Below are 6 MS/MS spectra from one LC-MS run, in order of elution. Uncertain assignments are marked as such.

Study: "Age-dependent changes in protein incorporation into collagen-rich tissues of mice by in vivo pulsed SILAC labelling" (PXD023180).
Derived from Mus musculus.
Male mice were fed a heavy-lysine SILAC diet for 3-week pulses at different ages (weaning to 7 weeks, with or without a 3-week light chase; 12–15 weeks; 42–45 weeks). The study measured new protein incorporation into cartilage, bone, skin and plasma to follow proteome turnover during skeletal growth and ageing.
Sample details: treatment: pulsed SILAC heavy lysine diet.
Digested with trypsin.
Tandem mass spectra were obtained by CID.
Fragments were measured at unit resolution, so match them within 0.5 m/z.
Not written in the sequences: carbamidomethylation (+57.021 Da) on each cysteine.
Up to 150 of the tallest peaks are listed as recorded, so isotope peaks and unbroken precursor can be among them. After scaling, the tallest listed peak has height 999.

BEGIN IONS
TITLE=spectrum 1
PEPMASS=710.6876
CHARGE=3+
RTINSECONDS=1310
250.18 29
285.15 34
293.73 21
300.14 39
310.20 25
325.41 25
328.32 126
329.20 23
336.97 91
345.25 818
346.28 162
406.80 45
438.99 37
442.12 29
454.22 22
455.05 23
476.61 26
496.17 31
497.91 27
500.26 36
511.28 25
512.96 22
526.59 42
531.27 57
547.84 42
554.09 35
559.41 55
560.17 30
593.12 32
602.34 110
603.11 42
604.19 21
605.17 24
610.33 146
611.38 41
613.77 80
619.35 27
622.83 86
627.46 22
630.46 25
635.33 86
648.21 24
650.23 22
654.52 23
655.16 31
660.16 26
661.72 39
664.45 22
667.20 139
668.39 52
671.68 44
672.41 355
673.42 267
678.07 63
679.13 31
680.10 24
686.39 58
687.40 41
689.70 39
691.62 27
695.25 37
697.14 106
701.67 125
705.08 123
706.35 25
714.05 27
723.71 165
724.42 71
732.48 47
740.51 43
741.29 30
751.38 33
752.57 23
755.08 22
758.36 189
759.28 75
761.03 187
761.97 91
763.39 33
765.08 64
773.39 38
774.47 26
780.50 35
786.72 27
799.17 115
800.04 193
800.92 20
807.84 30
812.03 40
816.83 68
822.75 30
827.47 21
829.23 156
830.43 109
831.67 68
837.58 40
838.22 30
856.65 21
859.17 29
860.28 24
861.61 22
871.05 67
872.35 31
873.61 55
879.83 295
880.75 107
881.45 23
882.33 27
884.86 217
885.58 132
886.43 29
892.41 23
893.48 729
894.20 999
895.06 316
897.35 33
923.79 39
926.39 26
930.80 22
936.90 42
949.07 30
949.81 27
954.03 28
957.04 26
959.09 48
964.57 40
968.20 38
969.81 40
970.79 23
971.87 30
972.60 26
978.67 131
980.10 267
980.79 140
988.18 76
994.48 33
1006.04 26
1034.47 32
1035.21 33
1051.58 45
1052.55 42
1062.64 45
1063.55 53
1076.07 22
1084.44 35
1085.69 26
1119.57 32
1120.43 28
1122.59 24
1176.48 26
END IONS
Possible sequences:
1) GPP[+15.9949]GERGGP[+15.9949]GPAGPRGVAGEP[+15.9949]GR: 0.60
2) GP[+15.9949]PGERGGP[+15.9949]GPAGPRGVAGEP[+15.9949]GR: 0.05
3) GPP[+15.9949]GERGGPGP[+15.9949]AGPRGVAGEP[+15.9949]GR: 0.05
The peaks do not settle the modification site.
Neutral mass: 2129.041 Da
Fragment annotation (first sequence): 345.25 -> y3; 454.22 -> b5; 531.27 -> y5; 602.34 -> y6; 610.33 -> b6; 611.38 -> b6+i; 667.20 -> b7; 668.39 -> b7+i; 705.08 -> precursor-H2O^3; 724.42 -> b8; 758.36 -> y8; 759.28 -> y8+i; 761.03 -> y17^2; 829.23 -> b19^2; 893.48 -> b20^2; 978.67 -> b22^2; 1119.57 -> b13; 1120.43 -> b13+i

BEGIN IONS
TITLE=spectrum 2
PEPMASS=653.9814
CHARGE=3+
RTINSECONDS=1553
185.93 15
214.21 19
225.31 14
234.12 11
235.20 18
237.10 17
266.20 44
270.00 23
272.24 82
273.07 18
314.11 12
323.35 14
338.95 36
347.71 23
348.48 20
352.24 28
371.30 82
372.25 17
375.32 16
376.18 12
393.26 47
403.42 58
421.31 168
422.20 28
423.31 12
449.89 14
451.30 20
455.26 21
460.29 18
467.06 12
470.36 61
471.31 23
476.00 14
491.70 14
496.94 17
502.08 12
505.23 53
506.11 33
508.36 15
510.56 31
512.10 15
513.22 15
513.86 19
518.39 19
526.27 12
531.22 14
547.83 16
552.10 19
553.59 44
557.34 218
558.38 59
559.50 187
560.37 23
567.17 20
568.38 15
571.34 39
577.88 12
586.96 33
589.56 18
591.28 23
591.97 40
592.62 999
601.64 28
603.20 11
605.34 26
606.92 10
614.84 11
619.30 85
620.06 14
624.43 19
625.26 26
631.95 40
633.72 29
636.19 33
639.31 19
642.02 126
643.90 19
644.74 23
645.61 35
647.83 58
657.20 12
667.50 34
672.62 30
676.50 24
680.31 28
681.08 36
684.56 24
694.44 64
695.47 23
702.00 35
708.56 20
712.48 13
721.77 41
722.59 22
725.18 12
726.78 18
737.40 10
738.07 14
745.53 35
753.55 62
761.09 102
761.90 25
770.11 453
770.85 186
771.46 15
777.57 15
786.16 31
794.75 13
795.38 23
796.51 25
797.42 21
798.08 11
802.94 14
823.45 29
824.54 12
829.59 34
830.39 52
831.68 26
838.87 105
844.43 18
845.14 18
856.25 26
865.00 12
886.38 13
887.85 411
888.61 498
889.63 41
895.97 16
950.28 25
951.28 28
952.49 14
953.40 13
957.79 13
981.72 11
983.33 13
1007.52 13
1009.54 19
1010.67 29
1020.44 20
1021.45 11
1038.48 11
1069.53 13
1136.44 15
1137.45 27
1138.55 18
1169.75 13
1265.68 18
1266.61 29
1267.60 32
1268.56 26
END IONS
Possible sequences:
1) SPVHPESSEGEEHSVVPR isolated at M+1: 0.99
Neutral mass: 1958.922 Da (M+1 peak)
Fragment annotation: 266.20 -> b3-H2O; 272.24 -> y2; 371.30 -> y3; 372.25 -> y3+i; 421.31 -> b4; 422.20 -> b4+i; 470.36 -> y4; 471.31 -> y4+i; 557.34 -> y5; 558.38 -> y5+i; 559.50 -> y15^3; 592.62 -> y16^3; 694.44 -> y6; 695.47 -> y6+i; 702.00 -> b13^2; 745.53 -> b14^2; 761.09 -> y14-H2O^2; 770.11 -> y14^2; 823.45 -> y7; 824.54 -> y7+i; 838.87 -> y15^2; 887.85 -> y16^2

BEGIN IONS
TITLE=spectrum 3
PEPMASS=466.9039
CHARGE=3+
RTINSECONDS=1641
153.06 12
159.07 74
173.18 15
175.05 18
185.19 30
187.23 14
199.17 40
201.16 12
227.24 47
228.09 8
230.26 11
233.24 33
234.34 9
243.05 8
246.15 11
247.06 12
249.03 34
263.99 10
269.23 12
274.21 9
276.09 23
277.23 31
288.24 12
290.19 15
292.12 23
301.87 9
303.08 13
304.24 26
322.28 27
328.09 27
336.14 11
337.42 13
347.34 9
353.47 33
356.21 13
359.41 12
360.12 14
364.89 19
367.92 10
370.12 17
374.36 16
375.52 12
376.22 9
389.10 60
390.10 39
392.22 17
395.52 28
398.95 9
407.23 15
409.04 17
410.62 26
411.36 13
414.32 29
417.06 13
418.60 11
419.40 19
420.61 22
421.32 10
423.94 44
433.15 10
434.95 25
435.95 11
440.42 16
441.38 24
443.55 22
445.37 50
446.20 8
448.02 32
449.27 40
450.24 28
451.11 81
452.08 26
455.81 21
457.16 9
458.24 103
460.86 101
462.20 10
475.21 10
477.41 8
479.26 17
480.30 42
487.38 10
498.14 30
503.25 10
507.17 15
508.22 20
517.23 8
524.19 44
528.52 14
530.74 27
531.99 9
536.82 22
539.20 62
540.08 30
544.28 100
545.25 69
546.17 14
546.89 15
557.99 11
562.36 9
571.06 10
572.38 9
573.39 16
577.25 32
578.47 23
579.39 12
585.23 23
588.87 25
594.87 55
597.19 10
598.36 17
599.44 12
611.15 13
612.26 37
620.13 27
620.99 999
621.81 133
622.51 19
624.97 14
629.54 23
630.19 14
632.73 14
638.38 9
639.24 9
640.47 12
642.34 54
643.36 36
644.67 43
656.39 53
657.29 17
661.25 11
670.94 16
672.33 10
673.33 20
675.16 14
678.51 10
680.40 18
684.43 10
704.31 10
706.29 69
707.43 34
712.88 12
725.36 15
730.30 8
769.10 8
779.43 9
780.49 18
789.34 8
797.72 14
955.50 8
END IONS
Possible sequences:
1) SAYQEAM[+15.9949]DISK[+6.0201]K[+6.0201]: 0.99
Precursor mass error: -0.0 ppm
Neutral mass: 1397.690 Da
Fragment annotation: 159.07 -> b2; 322.28 -> b3; 460.86 -> precursor-H2O^3; 620.99 -> y10^2; 656.39 -> y11^2

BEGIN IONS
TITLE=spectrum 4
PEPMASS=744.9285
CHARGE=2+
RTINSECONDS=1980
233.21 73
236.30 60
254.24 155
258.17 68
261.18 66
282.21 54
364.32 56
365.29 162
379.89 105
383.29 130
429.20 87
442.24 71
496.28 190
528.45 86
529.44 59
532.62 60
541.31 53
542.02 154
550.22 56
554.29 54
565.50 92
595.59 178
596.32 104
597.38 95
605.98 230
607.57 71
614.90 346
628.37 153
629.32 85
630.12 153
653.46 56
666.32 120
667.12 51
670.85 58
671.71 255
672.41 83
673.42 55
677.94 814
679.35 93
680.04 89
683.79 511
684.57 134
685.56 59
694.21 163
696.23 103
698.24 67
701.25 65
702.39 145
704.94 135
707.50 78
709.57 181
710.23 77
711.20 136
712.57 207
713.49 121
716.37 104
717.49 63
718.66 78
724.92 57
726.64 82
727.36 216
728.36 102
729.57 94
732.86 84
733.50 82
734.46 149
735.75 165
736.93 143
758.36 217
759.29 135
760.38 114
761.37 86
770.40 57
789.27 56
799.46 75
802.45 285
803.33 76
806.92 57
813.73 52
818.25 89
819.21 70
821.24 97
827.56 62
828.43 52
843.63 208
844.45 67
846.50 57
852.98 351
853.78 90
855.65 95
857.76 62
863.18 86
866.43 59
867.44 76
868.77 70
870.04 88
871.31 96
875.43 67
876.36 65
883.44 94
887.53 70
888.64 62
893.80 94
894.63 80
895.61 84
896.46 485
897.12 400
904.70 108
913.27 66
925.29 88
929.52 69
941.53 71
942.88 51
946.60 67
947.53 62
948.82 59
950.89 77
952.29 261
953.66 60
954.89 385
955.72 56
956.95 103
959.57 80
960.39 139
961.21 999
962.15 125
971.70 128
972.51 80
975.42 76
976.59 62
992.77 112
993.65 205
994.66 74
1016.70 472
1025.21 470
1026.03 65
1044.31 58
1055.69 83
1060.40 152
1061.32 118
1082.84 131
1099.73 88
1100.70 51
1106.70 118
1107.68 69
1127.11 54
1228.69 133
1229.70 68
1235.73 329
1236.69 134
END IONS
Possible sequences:
1) FLEQQNK[+6.0201]VLETK[+6.0201]: 0.99
Precursor mass error: +2.5 ppm
Neutral mass: 1487.842 Da
Fragment annotation: 233.21 -> a2; 236.30 -> y2-H2O; 254.24 -> y2; 261.18 -> b2; 365.29 -> y3-H2O or y6^2; 383.29 -> y3; 496.28 -> y4; 595.59 -> y5; 614.90 -> y10^2; 628.37 -> b5-H2O; 671.71 -> y11^2; 712.57 -> y6-NH3; 713.49 -> y6-NH3+i; 729.57 -> y6; 843.63 -> y7; 844.45 -> y7+i; 953.66 -> y8-H2O; 971.70 -> y8; 972.51 -> y8+i; 993.65 -> b8; 994.66 -> b8+i; 1099.73 -> y9; 1100.70 -> y9+i; 1106.70 -> b9; 1107.68 -> b9+i; 1228.69 -> y10; 1229.70 -> y10+i; 1235.73 -> b10; 1236.69 -> b10+i

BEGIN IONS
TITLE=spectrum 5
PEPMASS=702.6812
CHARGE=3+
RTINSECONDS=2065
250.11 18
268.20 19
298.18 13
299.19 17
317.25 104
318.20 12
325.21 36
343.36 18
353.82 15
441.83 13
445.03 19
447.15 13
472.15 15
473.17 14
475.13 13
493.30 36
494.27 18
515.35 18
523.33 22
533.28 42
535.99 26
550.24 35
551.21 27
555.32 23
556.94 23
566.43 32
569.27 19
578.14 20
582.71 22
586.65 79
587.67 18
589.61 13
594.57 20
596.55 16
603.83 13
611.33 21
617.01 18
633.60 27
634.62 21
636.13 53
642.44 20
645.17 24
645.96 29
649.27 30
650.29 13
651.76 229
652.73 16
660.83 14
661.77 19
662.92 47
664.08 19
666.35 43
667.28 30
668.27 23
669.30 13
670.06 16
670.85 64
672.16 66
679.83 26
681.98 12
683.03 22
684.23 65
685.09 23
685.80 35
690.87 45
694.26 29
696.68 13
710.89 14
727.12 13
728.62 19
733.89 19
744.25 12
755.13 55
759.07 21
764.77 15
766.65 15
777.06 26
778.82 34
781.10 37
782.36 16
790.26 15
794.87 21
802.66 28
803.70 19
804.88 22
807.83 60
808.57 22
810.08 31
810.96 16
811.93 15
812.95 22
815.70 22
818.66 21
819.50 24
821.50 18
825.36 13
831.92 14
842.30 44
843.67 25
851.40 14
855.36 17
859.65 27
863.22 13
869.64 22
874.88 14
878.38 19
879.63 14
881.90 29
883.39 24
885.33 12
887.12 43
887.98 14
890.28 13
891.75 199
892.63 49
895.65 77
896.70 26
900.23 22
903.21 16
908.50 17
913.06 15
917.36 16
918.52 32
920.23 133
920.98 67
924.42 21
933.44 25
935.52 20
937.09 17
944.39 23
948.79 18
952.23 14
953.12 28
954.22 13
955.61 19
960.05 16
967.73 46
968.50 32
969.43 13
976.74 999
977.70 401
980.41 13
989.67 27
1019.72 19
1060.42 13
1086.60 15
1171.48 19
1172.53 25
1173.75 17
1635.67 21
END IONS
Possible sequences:
1) GPP[+15.9949]GPAGTNGIP[+15.9949]GTRGPSGEP[+15.9949]GK: 0.70
Neutral mass: 2105.022 Da
Fragment annotation: 317.25 -> y3; 325.21 -> b4; 493.30 -> b6; 550.24 -> b7; 651.76 -> y21^3; 759.07 -> b17^2; 802.66 -> b18^2; 891.75 -> y19^2; 895.65 -> b20^2; 920.23 -> y20^2; 935.52 -> b11; 976.74 -> y21^2

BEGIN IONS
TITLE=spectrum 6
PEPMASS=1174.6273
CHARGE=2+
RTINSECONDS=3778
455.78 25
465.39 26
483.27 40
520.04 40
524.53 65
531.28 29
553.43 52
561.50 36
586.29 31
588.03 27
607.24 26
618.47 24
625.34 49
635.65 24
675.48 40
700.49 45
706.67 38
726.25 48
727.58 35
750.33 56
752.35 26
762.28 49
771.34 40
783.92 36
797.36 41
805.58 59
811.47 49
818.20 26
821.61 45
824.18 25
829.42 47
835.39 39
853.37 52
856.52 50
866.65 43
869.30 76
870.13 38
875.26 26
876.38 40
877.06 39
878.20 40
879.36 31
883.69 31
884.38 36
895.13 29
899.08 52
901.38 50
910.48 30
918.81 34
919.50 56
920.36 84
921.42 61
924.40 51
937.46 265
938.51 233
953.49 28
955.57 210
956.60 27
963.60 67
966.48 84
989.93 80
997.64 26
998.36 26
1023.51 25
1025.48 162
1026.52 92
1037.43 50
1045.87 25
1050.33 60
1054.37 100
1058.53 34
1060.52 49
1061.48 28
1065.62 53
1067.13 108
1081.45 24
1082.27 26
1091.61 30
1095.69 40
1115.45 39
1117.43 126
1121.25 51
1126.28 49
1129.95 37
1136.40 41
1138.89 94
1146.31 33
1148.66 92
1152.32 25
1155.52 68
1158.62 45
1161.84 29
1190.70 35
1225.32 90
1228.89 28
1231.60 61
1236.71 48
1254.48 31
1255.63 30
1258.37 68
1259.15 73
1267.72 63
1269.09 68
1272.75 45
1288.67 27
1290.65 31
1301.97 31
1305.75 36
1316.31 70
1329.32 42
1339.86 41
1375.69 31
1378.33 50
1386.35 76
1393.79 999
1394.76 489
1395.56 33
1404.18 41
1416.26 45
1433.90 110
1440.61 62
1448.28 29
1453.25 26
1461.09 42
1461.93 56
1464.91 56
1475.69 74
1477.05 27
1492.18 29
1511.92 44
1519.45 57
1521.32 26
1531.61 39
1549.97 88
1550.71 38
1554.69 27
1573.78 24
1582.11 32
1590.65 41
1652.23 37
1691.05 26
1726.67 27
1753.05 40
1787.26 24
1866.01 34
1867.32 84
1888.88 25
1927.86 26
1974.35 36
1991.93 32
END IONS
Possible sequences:
1) ASGPGLNTTGVPASLPVEFTIDAK[+6.0201]: 0.99
Precursor mass error: +1.4 ppm
Neutral mass: 2347.240 Da
Fragment annotation: 465.39 -> b6-H2O; 483.27 -> b6; 553.43 -> y5; 700.49 -> y6; 811.47 -> y7-H2O; 829.42 -> y7; 856.52 -> b10; 937.46 -> b11-H2O; 955.57 -> b11; 956.60 -> b11+i; 989.93 -> y19^2; 1025.48 -> y9; 1026.52 -> y9+i; 1067.13 -> y21^2; 1138.89 -> y10; 1305.75 -> b15-H2O; 1393.79 -> y13; 1394.76 -> y13+i; 1549.97 -> y15; 1866.01 -> y18